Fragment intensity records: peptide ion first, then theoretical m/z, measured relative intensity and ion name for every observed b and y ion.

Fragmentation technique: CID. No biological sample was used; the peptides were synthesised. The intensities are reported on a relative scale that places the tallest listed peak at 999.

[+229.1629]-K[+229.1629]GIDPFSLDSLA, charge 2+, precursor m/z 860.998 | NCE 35
(558.8445 | 60)(b6^2) (587.4281 | 50)(b1) (602.3605 | 50)(b7^2) (644.4496 | 40)(b2) (658.9026 | 90)(b8^2) (716.4160 | 999)(b9^2) (752.3825 | 20)(y7) (757.5336 | 50)(b3) (759.9321 | 679)(b10^2) (816.4741 | 240)(b11^2)
(849.4352 | 130)(y8) (872.5605 | 699)(b4) (1116.6818 | 30)(b6)

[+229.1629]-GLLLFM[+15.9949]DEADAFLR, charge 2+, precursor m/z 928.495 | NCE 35
(287.1917 | 50)(b1) (288.2030 | 10)(y2) (400.2757 | 190)(b2) (435.2714 | 40)(y3) (506.3085 | 999)(y4) (513.3598 | 360)(b3) (621.3355 | 40)(y5) (626.4438 | 420)(b4) (692.3726 | 160)(y6) (773.5123 | 270)(b5)
(821.4152 | 669)(y7) (936.4421 | 80)(y8) (1035.5746 | 380)(b7) (1083.4775 | 80)(y9) (1164.6172 | 100)(b8) (1230.5459 | 230)(y10) (1235.6543 | 50)(b9) (1343.6300 | 140)(y11) (1350.6813 | 539)(b10) (1421.7184 | 70)(b11)
(1456.7141 | 100)(y12) (1568.7867 | 50)(b12) (1569.7981 | 50)(y13) (1681.8708 | 80)(b13)

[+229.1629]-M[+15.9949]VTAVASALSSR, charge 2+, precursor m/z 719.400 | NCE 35
(620.3362 | 999)(y6) (691.3734 | 999)(y7) (962.5266 | 999)(y10) (1061.5950 | 999)(y11)

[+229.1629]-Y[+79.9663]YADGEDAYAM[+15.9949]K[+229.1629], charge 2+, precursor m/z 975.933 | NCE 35
(376.2757 | 90)(y1) (473.1999 | 80)(b1) (523.3112 | 40)(y2) (594.3483 | 60)(y3) (636.2632 | 60)(b2) (707.3003 | 80)(b3) (757.4116 | 60)(y4) (822.3273 | 999)(b4) (828.4487 | 370)(y5) (879.3487 | 100)(b5)
(1008.3913 | 120)(b6) (1072.5182 | 10)(y7) (1123.4182 | 599)(b7) (1129.5397 | 539)(y8) (1194.4553 | 90)(b8) (1244.5667 | 50)(y9) (1315.6038 | 40)(y10) (1357.5187 | 120)(b9) (1428.5558 | 100)(b10) (1478.6671 | 50)(y11)
(1575.5912 | 40)(b11)

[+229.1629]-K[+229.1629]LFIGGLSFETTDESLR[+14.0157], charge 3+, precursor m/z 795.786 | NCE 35
(294.2177 | 60)(b1^2) (350.7597 | 120)(b2^2) (389.2507 | 120)(y3) (418.2114 | 10)(y7^2) (424.2939 | 609)(b3^2) (480.8360 | 330)(b4^2) (482.7327 | 10)(y8^2) (509.3467 | 350)(b5^2) (518.2933 | 460)(y4) (537.8574 | 919)(b6^2)
(587.4281 | 70)(b1) (594.3995 | 929)(b7^2) (633.3203 | 160)(y5) (637.9155 | 669)(b8^2) (656.3250 | 10)(y11^2) (700.5121 | 70)(b2) (711.4497 | 240)(b9^2) (713.3464 | 10)(y13^2) (734.3679 | 280)(y6) (769.8885 | 50)(y14^2)
(775.9709 | 999)(b10^2) (826.4948 | 190)(b11^2) (835.4156 | 589)(y7) (847.5806 | 130)(b3) (877.0187 | 120)(b12^2) (899.9647 | 20)(y16^2) (934.5321 | 859)(b13^2) (960.6647 | 90)(b4) (964.4582 | 460)(y8) (999.0534 | 340)(b14^2)
(1017.6861 | 70)(b5) (1042.5695 | 130)(b15^2) (1074.7075 | 110)(b6) (1099.1115 | 80)(b16^2) (1111.5266 | 440)(y9) (1187.7916 | 90)(b7) (1198.5586 | 559)(y10) (1274.8236 | 80)(b8) (1311.6427 | 50)(y11) (1368.6642 | 80)(y12)
(1421.8921 | 10)(b9) (1425.6857 | 260)(y13) (1538.7697 | 80)(y14) (1550.9347 | 20)(b10) (1685.8381 | 30)(y15) (1798.9221 | 20)(y16)

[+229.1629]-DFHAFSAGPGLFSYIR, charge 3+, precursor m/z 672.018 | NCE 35
(288.2030 | 40)(y2) (315.1659 | 559)(b3^2) (343.1870 | 10)(y5^2) (345.1971 | 160)(b1) (350.6844 | 759)(b4^2) (424.2186 | 639)(b5^2) (451.2664 | 60)(y3) (467.7346 | 350)(b6^2) (476.7662 | 420)(y8^2) (492.2656 | 160)(b2)
(503.2532 | 220)(b7^2) (505.2769 | 130)(y9^2) (531.7639 | 939)(b8^2) (538.2984 | 190)(y4) (540.7955 | 20)(y10^2) (580.2903 | 80)(b9^2) (584.3115 | 20)(y11^2) (608.8011 | 240)(b10^2) (629.3245 | 270)(b3) (657.8457 | 60)(y12^2)
(665.3431 | 50)(b11^2) (685.3668 | 450)(y5) (693.3643 | 20)(y13^2) (700.3616 | 250)(b4) (738.8773 | 170)(b12^2) (782.3933 | 60)(b13^2) (798.4509 | 170)(y6) (835.4279 | 120)(y15^2) (847.4300 | 100)(b5) (855.4723 | 170)(y7)
(863.9250 | 80)(b14^2) (920.4670 | 100)(b15^2) (934.4620 | 20)(b6) (952.5251 | 999)(y8) (1005.4991 | 90)(b7) (1009.5466 | 829)(y9) (1062.5206 | 260)(b8) (1080.5836 | 210)(y10) (1167.6157 | 280)(y11) (1314.6841 | 80)(y12)
(1385.7212 | 10)(y13)

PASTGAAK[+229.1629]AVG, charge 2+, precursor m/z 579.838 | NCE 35
(169.0972 | 20)(b2) (256.1292 | 40)(b3) (357.1768 | 20)(b4) (414.1983 | 20)(b5) (452.2767 | 20)(y8^2) (457.2689 | 470)(b8^2) (485.2354 | 50)(b6) (492.7874 | 689)(b9^2) (495.7927 | 30)(y9^2) (531.3113 | 10)(y10^2)
(542.3217 | 999)(b10^2) (556.2725 | 50)(b7) (603.4027 | 100)(y4) (674.4398 | 120)(y5) (745.4769 | 70)(y6) (802.4984 | 100)(y7) (903.5461 | 50)(y8) (990.5781 | 60)(y9)